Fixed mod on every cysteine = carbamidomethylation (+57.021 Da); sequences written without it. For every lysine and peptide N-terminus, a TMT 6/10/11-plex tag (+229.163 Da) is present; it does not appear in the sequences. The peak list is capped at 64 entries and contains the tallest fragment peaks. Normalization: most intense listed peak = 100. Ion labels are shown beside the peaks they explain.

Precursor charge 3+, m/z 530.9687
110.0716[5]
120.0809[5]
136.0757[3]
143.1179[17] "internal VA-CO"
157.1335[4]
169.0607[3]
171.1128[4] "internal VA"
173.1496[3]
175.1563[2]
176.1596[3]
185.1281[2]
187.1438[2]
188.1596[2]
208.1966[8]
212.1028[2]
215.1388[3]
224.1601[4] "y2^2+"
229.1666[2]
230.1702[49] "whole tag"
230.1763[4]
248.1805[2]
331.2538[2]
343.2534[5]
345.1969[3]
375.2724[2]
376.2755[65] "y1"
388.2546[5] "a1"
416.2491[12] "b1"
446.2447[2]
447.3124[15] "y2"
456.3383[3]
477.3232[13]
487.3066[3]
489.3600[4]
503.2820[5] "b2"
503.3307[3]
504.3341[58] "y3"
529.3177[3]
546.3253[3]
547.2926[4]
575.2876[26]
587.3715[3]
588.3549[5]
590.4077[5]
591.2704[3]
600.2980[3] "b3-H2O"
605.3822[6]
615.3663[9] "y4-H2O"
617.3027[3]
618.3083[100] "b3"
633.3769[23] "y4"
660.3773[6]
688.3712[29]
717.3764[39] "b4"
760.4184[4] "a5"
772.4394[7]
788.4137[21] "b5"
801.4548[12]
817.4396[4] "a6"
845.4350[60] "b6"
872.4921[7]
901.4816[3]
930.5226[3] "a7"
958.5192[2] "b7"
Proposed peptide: WSDVAGLEGAK
Confidence: firm, 99%
Elemental formula: C66[13C]8H117N15[15N]2O21; Calculated monoisotopic mass: 1589.8819 Da; Mass error: +1.5 ppm; Matched intensity: 69%; Protein match: Vacuolar protein sorting-associated protein 4B (VPS4B, O75351); Position in protein: 133-143; Species: Homo sapiens; Neutral mass: 1589.884 Da

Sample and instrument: The sample is from Homo sapiens. Recorded for this sample: run type: fraction series; material: cells; fraction: 4. Proteolysis: trypsin. Instrument: Q Exactive HF (fragmentation by HCD).